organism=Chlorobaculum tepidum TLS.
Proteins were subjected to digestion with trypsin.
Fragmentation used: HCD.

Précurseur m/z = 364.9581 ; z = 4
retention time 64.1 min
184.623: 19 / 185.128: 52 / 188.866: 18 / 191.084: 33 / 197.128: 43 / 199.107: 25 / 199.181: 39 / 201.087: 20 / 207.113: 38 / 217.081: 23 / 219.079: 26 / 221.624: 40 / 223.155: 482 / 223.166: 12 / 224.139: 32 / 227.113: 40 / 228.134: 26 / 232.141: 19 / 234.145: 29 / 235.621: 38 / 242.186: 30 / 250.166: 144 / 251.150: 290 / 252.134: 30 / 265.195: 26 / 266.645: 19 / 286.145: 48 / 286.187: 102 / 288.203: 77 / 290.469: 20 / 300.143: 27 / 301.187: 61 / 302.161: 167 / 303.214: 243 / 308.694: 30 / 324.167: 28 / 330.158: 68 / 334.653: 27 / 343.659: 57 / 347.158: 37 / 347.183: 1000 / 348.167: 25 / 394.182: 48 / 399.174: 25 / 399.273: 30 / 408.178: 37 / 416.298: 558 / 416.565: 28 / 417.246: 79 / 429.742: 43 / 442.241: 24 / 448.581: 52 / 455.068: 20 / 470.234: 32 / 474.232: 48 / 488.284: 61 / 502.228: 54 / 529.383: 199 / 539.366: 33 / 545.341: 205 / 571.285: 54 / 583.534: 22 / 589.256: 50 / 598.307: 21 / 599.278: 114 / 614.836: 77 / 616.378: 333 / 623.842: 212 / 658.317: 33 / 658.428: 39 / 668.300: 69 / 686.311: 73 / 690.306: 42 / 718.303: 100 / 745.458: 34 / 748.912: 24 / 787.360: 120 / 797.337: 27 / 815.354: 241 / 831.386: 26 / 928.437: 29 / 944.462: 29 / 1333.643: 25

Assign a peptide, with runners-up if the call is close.
LPSREESEIIKR
Confidence: 99%
Next best: none

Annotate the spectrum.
{"303.214": "y2+", "416.298": "y3+", "529.383": "y4+", "265.195": "y4++", "658.428": "y5+", "745.458": "y6+", "623.842": "y10++", "448.581": "y11+++", "928.437": "b8+", "286.187": "y2-NH3+", "399.273": "y3-NH3+", "614.836": "y10-H2O++", "470.234": "PSRE internal", "502.228": "SREE internal", "599.278": "PSREE internal", "686.311": "PSREES internal"}